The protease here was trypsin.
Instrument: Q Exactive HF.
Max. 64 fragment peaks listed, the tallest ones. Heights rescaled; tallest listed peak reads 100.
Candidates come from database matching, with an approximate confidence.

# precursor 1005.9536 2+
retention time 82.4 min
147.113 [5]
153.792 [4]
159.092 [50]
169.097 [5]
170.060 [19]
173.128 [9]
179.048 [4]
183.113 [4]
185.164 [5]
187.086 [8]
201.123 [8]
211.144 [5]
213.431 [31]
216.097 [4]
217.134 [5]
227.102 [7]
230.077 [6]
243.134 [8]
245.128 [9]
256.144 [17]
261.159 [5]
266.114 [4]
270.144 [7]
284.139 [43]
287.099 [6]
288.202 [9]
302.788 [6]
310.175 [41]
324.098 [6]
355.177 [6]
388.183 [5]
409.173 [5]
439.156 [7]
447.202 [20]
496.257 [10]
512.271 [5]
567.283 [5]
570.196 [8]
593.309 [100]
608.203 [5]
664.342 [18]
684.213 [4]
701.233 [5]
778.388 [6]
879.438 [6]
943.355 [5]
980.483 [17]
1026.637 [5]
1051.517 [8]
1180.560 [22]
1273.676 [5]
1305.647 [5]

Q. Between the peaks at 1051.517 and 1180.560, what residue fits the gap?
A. They sit 129.043 apart, and that matches glutamate (E) (residue mass 129.043).

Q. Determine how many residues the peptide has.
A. 17 residues.

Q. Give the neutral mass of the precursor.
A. Result 2009.893 Da; calc: (m/z − 1.00728) × 2.

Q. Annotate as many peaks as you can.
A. 147.11 (y(1) +K) | 310.18 (y(2) +Y) | 496.26 (y(3) +W) | 593.31 (y(4) +P) | 664.34 (y(5) +A) | 778.39 (y(6) +N) | 879.44 (y(7) +T) | 980.48 (y(8) +T) | 1051.52 (y(9) +A) | 1180.56 (y(10) +E) | 570.20 (b(5)-17) | 701.23 (b(6)-17) | 943.36 (b(8)-17) | 169.10 (internal-AP) | 216.10 (internal-TN) | 230.08 (internal-DN) | 243.13 (internal-IE) | 256.14 (internal-PW-28) | 284.14 (internal-PW) | 287.10 (internal-NGD) | 355.18 (internal-APW) | 388.18 (internal-ATTN) | 447.20 (internal-PWY) | 159.09 (imm. W)

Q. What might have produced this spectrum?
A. WNGDNMIEATTNAPWYK
Probability correct: 0.99

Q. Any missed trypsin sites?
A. It has none.

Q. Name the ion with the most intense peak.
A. The peak at m/z 593.309 is the ion y(4), which here means the last 4 residues (PWYK), charge 1+.

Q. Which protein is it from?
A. Elongation factor 1-alpha (TEF1, P02994), residues 194 to 210.